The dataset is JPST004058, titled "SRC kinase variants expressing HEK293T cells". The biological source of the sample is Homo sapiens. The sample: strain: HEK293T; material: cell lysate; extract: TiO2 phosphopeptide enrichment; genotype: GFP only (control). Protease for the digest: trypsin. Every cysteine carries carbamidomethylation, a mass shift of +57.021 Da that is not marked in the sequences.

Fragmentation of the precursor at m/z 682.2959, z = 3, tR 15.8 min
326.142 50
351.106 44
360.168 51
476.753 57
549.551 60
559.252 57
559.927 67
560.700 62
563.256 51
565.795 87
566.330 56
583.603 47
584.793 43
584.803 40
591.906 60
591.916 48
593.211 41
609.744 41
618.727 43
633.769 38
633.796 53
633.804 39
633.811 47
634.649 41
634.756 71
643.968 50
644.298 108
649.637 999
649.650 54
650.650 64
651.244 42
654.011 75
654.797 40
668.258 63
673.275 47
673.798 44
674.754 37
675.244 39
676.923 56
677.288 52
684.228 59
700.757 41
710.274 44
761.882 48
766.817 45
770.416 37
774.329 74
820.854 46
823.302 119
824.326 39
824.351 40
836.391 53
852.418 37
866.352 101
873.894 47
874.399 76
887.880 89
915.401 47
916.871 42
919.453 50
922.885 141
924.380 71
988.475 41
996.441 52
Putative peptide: SLAKPETDKEQDS[+79.9663]EMEK (possible); else SLAKPET[+79.9663]DKEQDSEMEK (possible)
Positional isomers that this scan does not fully resolve.
Protein: Nuclear autoantigenic sperm protein (NASP, P49321) | Protein's organism: Homo sapiens
Peak labels (first sequence):
326.142 50 ?
351.106 44 ?
360.168 51 ?
476.753 57 b9-H2O++
549.551 60 ?
559.252 57 ?
559.927 67 ?
560.700 62 ?
563.256 51 ?
565.795 87 ?
566.330 56 ?
583.603 47 ?
584.793 43 ?
584.803 40 ?
591.906 60 ?
591.916 48 y14+++
593.211 41 ?
609.744 41 ?
618.727 43 ?
633.769 38 ?
633.796 53 ?
633.804 39 ?
633.811 47 ?
634.649 41 ?
634.756 71 ?
643.968 50 ?
644.298 108 ?
649.637 999 precursor-H3PO4+++
649.650 54 ?
650.650 64 ?
651.244 42 y10-NH3++
654.011 75 ?
654.797 40 ?
668.258 63 ?
673.275 47 ?
673.798 44 ?
674.754 37 ?
675.244 39 ?
676.923 56 ?
677.288 52 ?
684.228 59 ?
700.757 41 ?
710.274 44 y11++
761.882 48 ?
766.817 45 ?
770.416 37 ?
774.329 74 y13-H3PO4++
820.854 46 ?
823.302 119 y13++
824.326 39 ?
824.351 40 ?
836.391 53 b15-H3PO4++
852.418 37 ?
866.352 101 ?
873.894 47 y15-H3PO4++
874.399 76 y15-H3PO4++ M+1
887.880 89 ?
915.401 47 ?
916.871 42 ?
919.453 50 ?
922.885 141 y15++
924.380 71 ?
988.475 41 ?
996.441 52 ?